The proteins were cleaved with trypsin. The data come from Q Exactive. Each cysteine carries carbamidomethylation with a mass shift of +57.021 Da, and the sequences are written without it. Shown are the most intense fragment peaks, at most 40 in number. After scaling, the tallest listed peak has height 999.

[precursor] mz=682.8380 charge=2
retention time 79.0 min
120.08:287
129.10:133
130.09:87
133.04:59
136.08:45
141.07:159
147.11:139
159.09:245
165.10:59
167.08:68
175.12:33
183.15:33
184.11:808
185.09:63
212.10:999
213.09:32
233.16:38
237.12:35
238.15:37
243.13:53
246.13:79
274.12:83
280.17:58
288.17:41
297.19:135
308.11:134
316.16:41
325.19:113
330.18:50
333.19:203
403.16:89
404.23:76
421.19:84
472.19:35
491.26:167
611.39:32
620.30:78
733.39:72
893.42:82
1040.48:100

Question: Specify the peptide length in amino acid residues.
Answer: Peptide length = 11 residues.

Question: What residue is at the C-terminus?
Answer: That is lysine (K).

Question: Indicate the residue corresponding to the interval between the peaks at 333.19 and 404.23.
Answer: Measured gap 71.04 versus residue mass 71.04: a match to alanine (A).

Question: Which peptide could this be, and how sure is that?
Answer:
#1 [+26.0157]-NALFCLESAWK | 90%

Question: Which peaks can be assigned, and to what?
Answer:
- imm F, 120.08
- y1-H2O, 129.10
- y1-NH3, 130.09
- imm C(cam), 133.04
- b1, 141.07
- y1, 147.11
- imm W, 159.09
- a2, 184.11
- b2, 212.10
- internal LE, 243.13
- internal CL-CO, 246.13
- internal CL, 274.12
- a3, 297.19
- internal FC, 308.11
- y2-NH3, 316.16
- b3, 325.19
- y2, 333.19
- internal CLE, 403.16
- y3, 404.23
- internal LFC, 421.19
- y4, 491.26
- y5, 620.30
- y6, 733.39
- y7, 893.42
- y8, 1040.48

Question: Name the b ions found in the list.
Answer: b1, b2 and b3.